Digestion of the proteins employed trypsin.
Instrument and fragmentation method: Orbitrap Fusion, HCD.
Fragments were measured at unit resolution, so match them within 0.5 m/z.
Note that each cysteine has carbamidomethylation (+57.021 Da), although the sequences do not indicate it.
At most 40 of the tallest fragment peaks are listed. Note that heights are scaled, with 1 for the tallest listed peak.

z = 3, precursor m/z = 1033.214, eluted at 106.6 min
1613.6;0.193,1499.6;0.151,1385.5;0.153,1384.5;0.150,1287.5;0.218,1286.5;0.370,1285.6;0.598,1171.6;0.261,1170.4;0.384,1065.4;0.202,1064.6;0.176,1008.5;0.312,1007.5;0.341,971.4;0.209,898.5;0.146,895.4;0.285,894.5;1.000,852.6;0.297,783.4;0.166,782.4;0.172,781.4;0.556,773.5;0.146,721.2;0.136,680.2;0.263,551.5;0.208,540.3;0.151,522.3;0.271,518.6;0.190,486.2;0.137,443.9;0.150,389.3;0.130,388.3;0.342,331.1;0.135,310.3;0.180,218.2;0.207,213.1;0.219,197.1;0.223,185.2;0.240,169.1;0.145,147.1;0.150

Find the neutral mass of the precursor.
In daltons, 3096.620, from (m/z − 1.00728) × 3.

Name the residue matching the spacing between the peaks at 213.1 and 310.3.
Peak-to-peak difference 97.2; matches proline (P), residue mass 97.1.

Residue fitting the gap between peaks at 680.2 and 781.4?
Observed 101.2, residue mass 101.0, matched to threonine (T).

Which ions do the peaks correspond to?
y1 +K = 147.1; y2 +A = 218.2; y3 +I = 331.1; y4 +G = 388.3; y6 +EY = 680.2; y7 +T = 781.4; y8 +I = 894.5; y9 +I = 1007.5; y10 +Y = 1170.4; y11 +D = 1285.6; y13 +DV = 1499.6; y14 +N = 1613.6; b2 +IV = 213.1; b3 +P = 310.3; b5 +VI = 522.3; b11-18 = 1064.6; a2 = 185.2; y12 or b26^2+ = 1384.5; y7 M+1 = 782.4; y8 M+1 = 895.4; y10 M+1 = 1171.6; y11 M+1 = 1286.5

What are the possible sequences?
- IVPVITEGSSVTTSINDVDYIITEYGIAK: almost certain

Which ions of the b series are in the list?
b2, b3 and b5.

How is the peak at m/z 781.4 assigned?
Identity of m/z 781.4: y7 - the last 7 residues (TEYGIAK), charge 1+.

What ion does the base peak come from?
The m/z 894.5 peak is y8, meaning the last 8 residues (ITEYGIAK), charge 1+.